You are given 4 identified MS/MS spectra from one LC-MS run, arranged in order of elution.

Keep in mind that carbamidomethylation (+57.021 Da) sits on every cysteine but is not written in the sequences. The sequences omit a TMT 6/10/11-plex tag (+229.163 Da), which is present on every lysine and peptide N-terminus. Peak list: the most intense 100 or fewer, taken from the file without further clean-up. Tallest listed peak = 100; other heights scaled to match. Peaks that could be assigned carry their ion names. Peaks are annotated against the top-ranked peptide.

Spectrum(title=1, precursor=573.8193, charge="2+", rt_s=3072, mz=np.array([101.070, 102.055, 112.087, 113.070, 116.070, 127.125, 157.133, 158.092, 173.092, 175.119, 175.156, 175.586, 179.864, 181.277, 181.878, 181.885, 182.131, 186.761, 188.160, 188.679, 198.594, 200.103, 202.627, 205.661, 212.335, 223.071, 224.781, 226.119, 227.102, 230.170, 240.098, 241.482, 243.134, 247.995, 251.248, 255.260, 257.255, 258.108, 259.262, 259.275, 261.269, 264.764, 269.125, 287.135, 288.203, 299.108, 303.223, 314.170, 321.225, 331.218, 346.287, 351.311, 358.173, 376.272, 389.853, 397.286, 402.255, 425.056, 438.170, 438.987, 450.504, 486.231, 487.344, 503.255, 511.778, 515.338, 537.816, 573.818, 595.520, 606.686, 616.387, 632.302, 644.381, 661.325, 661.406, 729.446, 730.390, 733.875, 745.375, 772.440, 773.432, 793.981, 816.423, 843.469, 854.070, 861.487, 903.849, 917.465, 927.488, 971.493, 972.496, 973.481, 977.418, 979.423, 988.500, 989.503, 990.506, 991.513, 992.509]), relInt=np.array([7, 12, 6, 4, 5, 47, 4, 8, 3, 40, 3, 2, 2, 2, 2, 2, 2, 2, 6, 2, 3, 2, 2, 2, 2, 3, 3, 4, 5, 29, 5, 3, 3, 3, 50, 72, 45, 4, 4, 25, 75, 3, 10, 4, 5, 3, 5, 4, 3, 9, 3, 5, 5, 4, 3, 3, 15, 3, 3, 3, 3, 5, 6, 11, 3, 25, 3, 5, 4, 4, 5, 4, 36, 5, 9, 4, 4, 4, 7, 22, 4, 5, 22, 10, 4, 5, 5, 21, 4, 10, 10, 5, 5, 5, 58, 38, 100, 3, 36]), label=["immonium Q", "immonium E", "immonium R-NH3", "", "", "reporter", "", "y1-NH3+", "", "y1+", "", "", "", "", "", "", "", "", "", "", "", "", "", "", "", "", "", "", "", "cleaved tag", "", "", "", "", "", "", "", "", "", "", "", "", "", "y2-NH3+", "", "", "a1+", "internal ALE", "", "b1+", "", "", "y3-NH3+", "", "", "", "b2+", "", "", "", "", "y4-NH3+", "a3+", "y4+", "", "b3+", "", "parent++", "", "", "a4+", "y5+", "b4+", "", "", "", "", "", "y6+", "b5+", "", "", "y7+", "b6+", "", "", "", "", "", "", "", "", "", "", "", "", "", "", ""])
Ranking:
1. TALEQAER (confidence 0.99)
Error: -0.3 ppm
Residues whose order the peaks leave open: none

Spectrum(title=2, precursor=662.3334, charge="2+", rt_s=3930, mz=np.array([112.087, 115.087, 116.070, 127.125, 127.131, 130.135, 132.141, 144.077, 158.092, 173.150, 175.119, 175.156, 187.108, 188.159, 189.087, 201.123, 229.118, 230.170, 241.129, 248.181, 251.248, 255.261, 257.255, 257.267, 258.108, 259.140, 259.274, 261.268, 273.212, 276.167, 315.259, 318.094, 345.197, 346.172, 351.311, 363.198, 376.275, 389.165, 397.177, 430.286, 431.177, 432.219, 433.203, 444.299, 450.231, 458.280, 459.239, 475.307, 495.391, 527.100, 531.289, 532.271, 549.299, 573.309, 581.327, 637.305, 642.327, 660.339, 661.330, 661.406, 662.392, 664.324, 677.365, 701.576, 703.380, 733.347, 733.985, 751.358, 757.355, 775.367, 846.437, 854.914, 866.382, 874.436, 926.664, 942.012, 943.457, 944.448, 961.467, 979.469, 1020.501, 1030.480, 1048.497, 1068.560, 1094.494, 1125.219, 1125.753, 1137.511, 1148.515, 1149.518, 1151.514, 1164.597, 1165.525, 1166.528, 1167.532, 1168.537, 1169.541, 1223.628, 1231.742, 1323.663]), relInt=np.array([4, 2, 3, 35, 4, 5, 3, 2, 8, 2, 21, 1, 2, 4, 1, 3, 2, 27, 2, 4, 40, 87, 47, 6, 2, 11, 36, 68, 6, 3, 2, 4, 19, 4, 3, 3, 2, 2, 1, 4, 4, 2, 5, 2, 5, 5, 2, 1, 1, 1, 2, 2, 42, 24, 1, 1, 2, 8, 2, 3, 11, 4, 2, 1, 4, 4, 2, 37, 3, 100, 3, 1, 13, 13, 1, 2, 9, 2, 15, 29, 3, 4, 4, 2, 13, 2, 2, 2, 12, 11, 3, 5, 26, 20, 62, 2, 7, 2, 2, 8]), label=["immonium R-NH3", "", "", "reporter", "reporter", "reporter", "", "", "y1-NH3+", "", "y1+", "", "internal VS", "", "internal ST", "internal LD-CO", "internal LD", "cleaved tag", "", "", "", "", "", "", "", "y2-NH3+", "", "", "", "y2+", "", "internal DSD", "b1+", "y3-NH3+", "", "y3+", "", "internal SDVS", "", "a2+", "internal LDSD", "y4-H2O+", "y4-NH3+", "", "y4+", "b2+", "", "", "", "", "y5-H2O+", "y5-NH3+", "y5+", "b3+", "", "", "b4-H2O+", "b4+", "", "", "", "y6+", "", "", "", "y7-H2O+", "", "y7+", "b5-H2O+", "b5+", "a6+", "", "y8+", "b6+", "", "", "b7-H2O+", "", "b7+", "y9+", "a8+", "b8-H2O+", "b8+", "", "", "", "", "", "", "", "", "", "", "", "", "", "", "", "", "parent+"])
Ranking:
1. DLDSDVSSTR (confidence 0.99)
Error: +0.4 ppm
Residues whose order the peaks leave open: none

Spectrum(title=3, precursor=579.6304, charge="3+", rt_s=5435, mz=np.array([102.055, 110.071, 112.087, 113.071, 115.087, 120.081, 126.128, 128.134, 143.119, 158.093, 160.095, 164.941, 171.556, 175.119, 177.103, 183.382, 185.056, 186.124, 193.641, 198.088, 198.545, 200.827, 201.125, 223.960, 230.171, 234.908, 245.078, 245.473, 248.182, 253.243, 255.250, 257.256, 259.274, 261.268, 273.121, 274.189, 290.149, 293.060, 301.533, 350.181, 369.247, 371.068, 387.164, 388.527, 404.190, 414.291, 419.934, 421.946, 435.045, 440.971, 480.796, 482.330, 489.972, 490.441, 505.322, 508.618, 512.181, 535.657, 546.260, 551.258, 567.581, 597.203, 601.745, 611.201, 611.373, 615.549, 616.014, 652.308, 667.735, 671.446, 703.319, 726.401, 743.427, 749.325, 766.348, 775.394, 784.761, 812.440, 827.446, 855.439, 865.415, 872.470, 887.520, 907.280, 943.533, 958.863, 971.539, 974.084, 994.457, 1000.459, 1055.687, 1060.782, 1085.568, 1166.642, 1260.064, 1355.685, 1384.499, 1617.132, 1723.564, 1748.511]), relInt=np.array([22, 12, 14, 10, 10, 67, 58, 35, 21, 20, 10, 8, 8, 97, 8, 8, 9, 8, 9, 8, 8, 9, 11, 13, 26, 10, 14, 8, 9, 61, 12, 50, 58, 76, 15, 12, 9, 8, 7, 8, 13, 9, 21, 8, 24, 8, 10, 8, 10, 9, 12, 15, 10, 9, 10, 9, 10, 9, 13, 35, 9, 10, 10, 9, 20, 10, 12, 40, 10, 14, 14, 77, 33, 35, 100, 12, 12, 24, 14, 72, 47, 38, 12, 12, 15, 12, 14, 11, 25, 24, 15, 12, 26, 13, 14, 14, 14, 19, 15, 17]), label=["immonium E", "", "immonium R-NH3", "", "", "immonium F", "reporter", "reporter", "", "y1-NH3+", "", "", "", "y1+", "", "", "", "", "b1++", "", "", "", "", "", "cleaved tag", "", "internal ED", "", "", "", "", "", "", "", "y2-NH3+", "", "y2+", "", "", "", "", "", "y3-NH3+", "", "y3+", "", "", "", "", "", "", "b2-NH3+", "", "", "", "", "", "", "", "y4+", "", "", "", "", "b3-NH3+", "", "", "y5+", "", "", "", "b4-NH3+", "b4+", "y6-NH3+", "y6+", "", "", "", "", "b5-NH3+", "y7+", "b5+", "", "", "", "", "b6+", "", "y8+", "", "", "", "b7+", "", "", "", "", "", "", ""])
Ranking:
1. RLEDEVNTFNDR (confidence 0.99)
Error: +0.1 ppm
Source protein: Septin (MGAL_10B044968, A0A8B6BFN0)
Residues whose order the peaks leave open: L2-D4

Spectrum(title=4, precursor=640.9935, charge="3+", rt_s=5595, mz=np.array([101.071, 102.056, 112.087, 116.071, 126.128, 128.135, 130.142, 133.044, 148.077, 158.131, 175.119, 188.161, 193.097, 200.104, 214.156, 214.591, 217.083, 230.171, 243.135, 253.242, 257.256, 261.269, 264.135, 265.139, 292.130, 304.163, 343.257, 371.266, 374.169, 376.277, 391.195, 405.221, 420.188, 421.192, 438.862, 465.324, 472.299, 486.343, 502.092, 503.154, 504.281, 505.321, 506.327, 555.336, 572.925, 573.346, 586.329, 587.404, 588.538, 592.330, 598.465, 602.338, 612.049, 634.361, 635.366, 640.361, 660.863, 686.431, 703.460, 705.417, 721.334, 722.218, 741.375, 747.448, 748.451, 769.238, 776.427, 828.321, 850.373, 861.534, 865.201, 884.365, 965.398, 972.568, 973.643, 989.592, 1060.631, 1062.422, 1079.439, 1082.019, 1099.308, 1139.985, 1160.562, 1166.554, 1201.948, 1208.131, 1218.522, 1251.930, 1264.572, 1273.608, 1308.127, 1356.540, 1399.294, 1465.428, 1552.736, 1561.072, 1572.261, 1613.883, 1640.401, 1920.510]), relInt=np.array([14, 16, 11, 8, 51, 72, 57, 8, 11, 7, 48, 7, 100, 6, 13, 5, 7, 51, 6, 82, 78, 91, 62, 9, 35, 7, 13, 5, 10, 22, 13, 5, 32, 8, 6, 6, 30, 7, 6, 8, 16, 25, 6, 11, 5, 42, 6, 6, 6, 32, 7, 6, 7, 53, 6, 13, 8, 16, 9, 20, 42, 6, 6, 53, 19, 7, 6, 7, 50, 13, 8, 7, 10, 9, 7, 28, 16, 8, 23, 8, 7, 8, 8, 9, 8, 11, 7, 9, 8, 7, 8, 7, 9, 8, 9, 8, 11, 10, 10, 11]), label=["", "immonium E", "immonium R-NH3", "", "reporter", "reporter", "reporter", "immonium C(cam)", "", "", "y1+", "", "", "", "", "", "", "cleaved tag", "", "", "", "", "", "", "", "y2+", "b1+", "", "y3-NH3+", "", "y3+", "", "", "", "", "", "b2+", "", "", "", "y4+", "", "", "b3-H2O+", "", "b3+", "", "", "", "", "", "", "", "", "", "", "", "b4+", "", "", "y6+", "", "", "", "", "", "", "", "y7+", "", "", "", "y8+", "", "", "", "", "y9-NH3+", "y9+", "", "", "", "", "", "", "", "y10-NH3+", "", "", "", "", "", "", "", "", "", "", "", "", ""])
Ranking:
1. LETIRNDEGCLSER (confidence 0.99)
Error: +0.7 ppm
Source protein: Fibrillin 1 (MGAL_10B036187, A0A8B6GUZ8)
Residues whose order the peaks leave open: G9-C10

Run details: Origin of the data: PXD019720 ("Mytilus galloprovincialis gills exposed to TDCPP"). The sample comes from Mytilus galloprovincialis. Experimental condition: run type: fraction series; material: gills; mixed conditions: control, solvent control (acetone) and TDCPP 10 µg/L at 7 and 28 days; extract: high pH reversed-phase peptide fraction; fraction: fraction 1. The proteins had been digested by trypsin. MS used: LTQ Orbitrap Elite.